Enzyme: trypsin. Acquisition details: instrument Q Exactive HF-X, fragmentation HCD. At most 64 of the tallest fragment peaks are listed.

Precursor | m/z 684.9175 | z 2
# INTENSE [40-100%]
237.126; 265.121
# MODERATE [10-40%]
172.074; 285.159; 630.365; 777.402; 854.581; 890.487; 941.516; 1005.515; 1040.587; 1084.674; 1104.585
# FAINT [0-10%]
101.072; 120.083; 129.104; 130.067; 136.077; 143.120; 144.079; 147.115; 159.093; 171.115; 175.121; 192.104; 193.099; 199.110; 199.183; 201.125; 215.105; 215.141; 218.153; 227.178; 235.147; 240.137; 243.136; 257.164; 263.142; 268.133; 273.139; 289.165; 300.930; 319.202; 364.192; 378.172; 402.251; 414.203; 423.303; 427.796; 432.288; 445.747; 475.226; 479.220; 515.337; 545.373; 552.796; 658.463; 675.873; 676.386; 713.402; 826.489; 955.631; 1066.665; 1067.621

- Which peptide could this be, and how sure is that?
  NGIETPVLILTAK
Est. probability: 99%

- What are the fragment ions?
  y1-H2O 129.104; a2 144.079; y1 147.115; b2 172.074; y2-NH3 201.125; y2 218.153; a3 257.164; b3-NH3 268.133; b3 285.159; y3 319.202; b4 414.203; internal PVLI 423.303; y8^2 427.796; y4 432.288; y5 545.373; y6 658.463; y8 854.581; y9 955.631; y10-H2O 1066.665; y10 1084.674
Probably mixed in: TYVDLM[Oxidation]DLLNR, charge 2, m/z 684.86; its peaks: y1 175.121; b2 265.121; y2 289.165; b3 364.192; y3 402.251; b4 479.220; y4 515.337; y5 630.365; y6 777.402; y7 890.487; y8 1005.515; y9 1104.585